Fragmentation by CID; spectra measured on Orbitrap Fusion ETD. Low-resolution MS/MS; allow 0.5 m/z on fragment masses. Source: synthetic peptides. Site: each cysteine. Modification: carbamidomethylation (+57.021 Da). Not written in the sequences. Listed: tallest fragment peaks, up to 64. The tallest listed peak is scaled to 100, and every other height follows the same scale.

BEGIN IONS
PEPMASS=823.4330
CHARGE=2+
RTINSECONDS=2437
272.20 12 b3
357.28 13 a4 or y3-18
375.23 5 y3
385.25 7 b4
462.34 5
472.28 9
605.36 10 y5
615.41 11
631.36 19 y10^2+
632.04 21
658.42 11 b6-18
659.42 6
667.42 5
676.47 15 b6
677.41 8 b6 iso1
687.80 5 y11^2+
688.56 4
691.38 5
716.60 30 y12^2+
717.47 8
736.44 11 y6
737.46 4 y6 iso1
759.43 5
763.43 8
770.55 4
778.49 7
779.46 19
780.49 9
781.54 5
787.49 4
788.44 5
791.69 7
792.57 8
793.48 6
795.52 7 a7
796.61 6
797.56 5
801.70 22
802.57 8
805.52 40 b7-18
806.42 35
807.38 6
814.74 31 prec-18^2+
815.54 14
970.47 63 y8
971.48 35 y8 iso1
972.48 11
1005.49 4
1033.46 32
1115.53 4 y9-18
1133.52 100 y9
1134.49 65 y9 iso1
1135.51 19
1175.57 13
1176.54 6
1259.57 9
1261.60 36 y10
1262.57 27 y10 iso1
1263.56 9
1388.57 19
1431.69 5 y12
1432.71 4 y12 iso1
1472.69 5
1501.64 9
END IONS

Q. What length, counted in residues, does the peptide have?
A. Number of residues: 14.

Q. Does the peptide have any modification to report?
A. No modification to report.

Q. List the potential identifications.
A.
#1 TLGIKYFSMTEVTR | 99%

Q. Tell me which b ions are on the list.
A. b3, b4 and b6.

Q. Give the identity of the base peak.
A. Identity of m/z 1133.52: y9 - the last 9 residues (YFSMTEVTR), charge 1+.

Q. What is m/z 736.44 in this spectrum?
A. m/z 736.44 is assigned as y6, that is, the last 6 residues (MTEVTR), charge 1+.

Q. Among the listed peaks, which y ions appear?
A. y3, y5, y6, y8, y9, y10, y11 and y12.